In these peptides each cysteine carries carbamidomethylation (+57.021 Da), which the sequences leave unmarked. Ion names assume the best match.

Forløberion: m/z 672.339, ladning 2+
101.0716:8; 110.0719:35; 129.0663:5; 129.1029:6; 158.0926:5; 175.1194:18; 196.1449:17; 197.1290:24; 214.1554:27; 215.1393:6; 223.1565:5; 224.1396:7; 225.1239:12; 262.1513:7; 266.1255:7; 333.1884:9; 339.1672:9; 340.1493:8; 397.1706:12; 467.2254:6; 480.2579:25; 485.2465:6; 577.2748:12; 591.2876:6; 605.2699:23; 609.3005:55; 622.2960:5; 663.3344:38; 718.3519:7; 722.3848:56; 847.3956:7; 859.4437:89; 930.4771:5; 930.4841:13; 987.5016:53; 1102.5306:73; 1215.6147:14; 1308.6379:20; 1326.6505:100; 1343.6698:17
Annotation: 175.1194 = y1 +R | 262.1513 = y2 +S | 333.1884 = y3 +A | 480.2579 = y4 +F | 609.3005 = y5 +E | 722.3848 = y6 +I | 859.4437 = y7 +H | 930.4771 = y8 +A | 987.5016 = y9 +G | 1102.5306 = y10 +D | 1215.6147 = y11 +L | 622.2960 = b6 | 158.0926 = y1-NH3 | 591.2876 = y5-H2O | 485.2465 = y9-H2O^2+ | 224.1396 = b2-H2O | 225.1239 = b2-NH3 | 339.1672 = b3-H2O | 340.1493 = b3-NH3 | 397.1706 = b4-NH3 | 467.2254 = b5-H2O | 605.2699 = b6-NH3 | 718.3519 = b7-NH3 | 847.3956 = b8-NH3 | 101.0716 = a1 | 214.1554 = a2 | 663.3344 = precursor-H2O^2+ | 1343.6698 = precursor | 129.0663 = int GA | 266.1255 = int GAH | 110.0719 = imm(H)
Putative peptide: QLDGAHIEFASR, very high, 99%
PTMs: none
Theoretical neutral mass: 1342.6630 Da
Protein match: Phospho-2-dehydro-3-deoxyheptonate aldolase (aroH2, A0ABY3Z8L0)
Protein positions: 273-284
Observed mass: 1342.663 Da
Order taken from the database: none

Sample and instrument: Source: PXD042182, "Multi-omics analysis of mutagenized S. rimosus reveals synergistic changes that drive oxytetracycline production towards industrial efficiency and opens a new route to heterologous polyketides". Species of origin: Streptomyces rimosus subsp. rimosus. The sample: material: cells. Proteins were proteolysed with trypsin. The data come from Q Exactive HF. Fragments with a clear isotope pattern were recalculated as singly charged ions.